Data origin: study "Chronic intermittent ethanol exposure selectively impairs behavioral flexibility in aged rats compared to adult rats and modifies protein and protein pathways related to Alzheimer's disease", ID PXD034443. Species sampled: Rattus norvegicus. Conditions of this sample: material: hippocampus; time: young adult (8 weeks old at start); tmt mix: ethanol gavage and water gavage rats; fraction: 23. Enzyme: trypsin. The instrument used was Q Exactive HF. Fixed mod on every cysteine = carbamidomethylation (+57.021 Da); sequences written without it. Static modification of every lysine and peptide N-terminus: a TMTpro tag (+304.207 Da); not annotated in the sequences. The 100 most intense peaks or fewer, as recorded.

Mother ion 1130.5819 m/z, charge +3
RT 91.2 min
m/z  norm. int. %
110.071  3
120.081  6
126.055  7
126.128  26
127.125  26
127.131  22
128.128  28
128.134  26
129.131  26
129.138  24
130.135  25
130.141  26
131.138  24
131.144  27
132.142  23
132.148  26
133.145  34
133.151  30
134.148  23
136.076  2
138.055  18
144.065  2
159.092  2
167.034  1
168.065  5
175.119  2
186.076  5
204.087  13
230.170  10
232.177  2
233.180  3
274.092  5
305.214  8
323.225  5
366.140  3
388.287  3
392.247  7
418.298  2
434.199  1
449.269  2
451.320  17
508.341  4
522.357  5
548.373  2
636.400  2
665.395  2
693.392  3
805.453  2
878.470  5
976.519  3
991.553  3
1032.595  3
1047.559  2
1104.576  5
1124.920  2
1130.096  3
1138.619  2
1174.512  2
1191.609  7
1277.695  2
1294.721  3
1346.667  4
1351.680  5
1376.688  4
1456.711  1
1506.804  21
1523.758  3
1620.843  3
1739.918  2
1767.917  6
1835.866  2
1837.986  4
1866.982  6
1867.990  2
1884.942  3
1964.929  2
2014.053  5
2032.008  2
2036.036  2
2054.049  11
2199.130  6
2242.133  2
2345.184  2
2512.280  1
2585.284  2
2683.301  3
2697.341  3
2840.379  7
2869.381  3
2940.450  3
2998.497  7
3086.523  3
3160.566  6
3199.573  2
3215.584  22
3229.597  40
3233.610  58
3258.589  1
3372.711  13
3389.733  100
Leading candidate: SGPFGQIFRPDNFVFGQSGAGNN(-17.03)WAK
Estimated confidence: 0.70
Lower-ranked matches: something unlisted 0.30
Neutral mass: 3388.724 Da
Assignments: Imm-F (120.081), reporter (126.128), reporter (127.125), reporter (127.131), reporter (128.128), reporter (128.134), reporter (129.131), reporter (129.138), reporter (130.135), reporter (130.141), reporter (131.138), reporter (131.144), reporter (132.142), reporter (132.148), reporter (133.145), reporter (133.151), reporter (134.148), Imm-W (159.092), whole tag (305.214), b1 (392.247), b2 (449.269), y1 (451.320), y2 (522.357), a4 (665.395), b4 (693.392), y4 (805.453), b6 (878.470), y6 (976.519), b7 (991.553), y7 (1047.559), y8 (1104.576), b8 (1138.619), y9 (1191.609), b9-NH3 (1277.695), b9 (1294.721), y11 (1376.688), b11 (1506.804), y12 (1523.758), b12 (1620.843), a13 (1739.918), b13 (1767.917), b14 (1866.982), b14 iso1 (1867.990), b15 (2014.053), b16-NH3 (2054.049), b17 (2199.130), y20 (2512.280), b22 (2585.284), y22 (2697.341), y25 (2998.497), p (3389.733)